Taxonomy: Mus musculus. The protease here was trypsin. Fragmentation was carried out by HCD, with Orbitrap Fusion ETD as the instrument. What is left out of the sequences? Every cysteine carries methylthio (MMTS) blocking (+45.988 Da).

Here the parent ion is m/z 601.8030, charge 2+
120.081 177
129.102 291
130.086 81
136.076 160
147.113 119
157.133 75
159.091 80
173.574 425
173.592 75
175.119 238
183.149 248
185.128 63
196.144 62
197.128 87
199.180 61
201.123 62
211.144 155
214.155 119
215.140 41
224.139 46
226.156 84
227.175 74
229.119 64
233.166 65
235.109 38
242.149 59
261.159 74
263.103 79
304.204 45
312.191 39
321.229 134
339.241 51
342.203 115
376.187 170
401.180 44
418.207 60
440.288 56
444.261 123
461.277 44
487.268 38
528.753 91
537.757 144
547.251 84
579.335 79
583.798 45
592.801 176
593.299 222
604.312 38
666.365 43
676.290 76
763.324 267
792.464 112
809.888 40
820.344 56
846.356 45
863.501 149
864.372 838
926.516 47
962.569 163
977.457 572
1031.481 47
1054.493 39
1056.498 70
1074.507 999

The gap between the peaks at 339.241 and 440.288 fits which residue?
Gap 101.047: threonine (T), residue mass 101.048.

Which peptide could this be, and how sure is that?
KPLTSEENER
Confidence: very high, 99%

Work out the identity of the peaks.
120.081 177 none
129.102 291 none
130.086 81 none
136.076 160 none
147.113 119 none
157.133 75 none
159.091 80 none
173.574 425 none
173.592 75 none
175.119 238 y1
183.149 248 internal PL-CO
185.128 63 none
196.144 62 none
197.128 87 internal LT-H2O
199.180 61 none
201.123 62 none
211.144 155 internal PL
214.155 119 none
215.140 41 internal LT
224.139 46 none
226.156 84 b2
227.175 74 none
229.119 64 none
233.166 65 none
235.109 38 none
242.149 59 none
261.159 74 none
263.103 79 none
304.204 45 none
312.191 39 internal PLT
321.229 134 b3-H2O
339.241 51 b3
342.203 115 none
376.187 170 none
401.180 44 y3-NH3
418.207 60 y3
440.288 56 b4
444.261 123 none
461.277 44 none
487.268 38 none
528.753 91 y9-H2O²⁺
537.757 144 y9²⁺
547.251 84 y4
579.335 79 none
583.798 45 none
592.801 176 precursor-H2O²⁺
593.299 222 precursor-NH3²⁺
604.312 38 none
666.365 43 none
676.290 76 y5
763.324 267 y6
792.464 112 none
809.888 40 none
820.344 56 none
846.356 45 y7-H2O
863.501 149 none
864.372 838 y7
926.516 47 none
962.569 163 none
977.457 572 y8
1031.481 47 none
1054.493 39 none
1056.498 70 y9-H2O
1074.507 999 y9

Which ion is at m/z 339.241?
m/z 339.241 is due to b3, that is, the first 3 residues (KPL), charge 1+.

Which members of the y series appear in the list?
y1, y3, y4, y5, y6, y7, y8 and y9.

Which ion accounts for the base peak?
The annotation at m/z 1074.507 is y9, which stands for the last 9 residues (PLTSEENER), charge 1+.